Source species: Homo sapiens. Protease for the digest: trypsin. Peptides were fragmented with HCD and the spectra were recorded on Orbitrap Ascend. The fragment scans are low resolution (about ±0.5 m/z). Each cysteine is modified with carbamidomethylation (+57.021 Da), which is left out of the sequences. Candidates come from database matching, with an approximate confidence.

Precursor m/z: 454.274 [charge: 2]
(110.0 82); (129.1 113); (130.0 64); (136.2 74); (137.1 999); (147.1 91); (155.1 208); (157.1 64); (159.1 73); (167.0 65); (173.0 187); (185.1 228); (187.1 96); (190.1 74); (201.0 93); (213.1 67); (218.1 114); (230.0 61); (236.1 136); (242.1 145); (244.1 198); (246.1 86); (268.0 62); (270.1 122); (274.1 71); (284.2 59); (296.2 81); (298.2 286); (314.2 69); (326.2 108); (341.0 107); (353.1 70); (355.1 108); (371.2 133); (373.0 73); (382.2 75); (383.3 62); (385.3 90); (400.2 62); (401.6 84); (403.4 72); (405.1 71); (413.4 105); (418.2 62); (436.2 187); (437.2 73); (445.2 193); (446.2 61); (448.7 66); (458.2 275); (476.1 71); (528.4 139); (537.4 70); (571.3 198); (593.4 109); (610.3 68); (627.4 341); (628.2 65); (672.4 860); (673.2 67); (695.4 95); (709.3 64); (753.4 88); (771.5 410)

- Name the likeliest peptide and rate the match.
  K(+8)VTLSTDK(+8), confident

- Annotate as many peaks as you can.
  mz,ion
137.1,y1-H2O
155.1,y1
218.1,b2-H2O
236.1,b2
270.1,y2
353.1,y3-H2O
371.2,y3
445.2,parent-H2O++
458.2,y4
537.4,b5
571.3,y5
610.3,a6
672.4,y6
673.2,y6 isotope
753.4,b7
771.5,y7

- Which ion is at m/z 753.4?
  The peak at m/z 753.4 is b7: the first 7 residues (KVTLSTD), charge 1+.

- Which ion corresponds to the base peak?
  At m/z 137.1: y1-H2O, corresponding to the last residue (K), charge 1+ after loss of water.